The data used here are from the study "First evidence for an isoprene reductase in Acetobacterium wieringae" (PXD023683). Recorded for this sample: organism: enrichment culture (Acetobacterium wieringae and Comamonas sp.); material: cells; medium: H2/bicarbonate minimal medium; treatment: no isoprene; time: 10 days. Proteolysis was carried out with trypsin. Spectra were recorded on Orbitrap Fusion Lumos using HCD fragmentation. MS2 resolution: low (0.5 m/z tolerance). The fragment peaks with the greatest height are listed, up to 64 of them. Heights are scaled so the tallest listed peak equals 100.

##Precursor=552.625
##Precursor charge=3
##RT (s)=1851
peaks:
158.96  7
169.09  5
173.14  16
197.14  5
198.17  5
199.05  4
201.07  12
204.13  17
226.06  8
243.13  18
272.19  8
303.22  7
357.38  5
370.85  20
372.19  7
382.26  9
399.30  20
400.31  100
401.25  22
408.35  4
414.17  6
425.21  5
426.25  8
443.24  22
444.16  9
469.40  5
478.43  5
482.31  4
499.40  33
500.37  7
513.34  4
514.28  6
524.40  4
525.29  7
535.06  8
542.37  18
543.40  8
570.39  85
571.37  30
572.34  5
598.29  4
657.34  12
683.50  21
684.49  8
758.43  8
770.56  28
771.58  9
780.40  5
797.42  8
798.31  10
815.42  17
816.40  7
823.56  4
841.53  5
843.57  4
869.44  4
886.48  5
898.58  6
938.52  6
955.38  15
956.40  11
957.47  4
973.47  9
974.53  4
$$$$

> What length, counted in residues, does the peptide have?
The peptide has 17 residues.

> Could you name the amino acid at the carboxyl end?
It is lysine (K).

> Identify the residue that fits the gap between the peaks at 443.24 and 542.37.
Gap: 99.13 | Match: valine (V) | Residue mass: 99.07

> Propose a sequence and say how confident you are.
1) NQEAVDTGASIAVPVGK (very strong, 99%)

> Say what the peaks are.
y2 204.13, y3 303.22, y4 400.31, y5 499.40, y6 570.39, y7 683.50, y8 770.56, y9 841.53, y10 898.58, b2 243.13, b3 372.19, b4 443.24, b5 542.37, b6 657.34, b7 758.43, b8 815.42, b8++ 408.35, b9 886.48, b10 973.47, y4-H2O 382.26, y5-NH3 482.31, y9-H2O 823.56, b2-NH3 226.06, b4-H2O 425.21, b4-NH3 426.25, b5-NH3 525.29, b8-H2O 797.42, b8-H2O++ 399.30, b9-NH3 869.44, a5 514.28, y4 iso1 401.25, b4 iso1 444.16, b5 iso1 543.40, y6 iso1 571.37, y7 iso1 684.49, b8 iso1 816.40, b10 iso1 974.53